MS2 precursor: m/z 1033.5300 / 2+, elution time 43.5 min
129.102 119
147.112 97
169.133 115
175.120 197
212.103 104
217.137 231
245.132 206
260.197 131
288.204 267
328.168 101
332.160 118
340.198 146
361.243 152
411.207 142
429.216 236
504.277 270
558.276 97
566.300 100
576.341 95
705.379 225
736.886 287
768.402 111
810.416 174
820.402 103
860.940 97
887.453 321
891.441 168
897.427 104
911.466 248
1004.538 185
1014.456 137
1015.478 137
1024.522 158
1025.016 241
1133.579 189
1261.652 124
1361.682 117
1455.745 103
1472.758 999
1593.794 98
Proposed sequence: LMTTFPNKELADESQTLK [99%]
Elemental formula: C90H148N22O31S
Explained intensity: 71%
Cleavages seen: 14 of 17
Protein match: NSFL1 cofactor p47 (NSFL1C, Q9UNZ2)
Species: Homo sapiens
Measured neutral mass: 2065.045 Da
Peak labels: 1472.758 -> y(13); 736.886 -> y(13)²⁺; 911.466 -> y(16)²⁺; 1025.016 -> prec-NH3²⁺; 429.216 -> b(4)-H2O; 217.137 -> a(2); 705.379 -> y(6); 245.132 -> b(2); 1133.579 -> y(10); 1004.538 -> y(9); 810.416 -> y(14)²⁺; 891.441 -> y(8); 1024.522 -> prec-H2O²⁺; 361.243 -> y(3); 340.198 -> internal PNK; 260.197 -> y(2); 1261.652 -> y(11); 129.102 -> y(1)-H2O; 1361.682 -> b(12); 212.103 -> internal PN; 820.402 -> y(7); 1455.745 -> y(13)-NH3; 328.168 -> b(3)-H2O; 558.276 -> y(10)-H2O²⁺; 860.940 -> y(15)²⁺; 147.112 -> y(1); 576.341 -> y(5)

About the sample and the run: Source species: Homo sapiens. How were the ions fragmented? By HCD.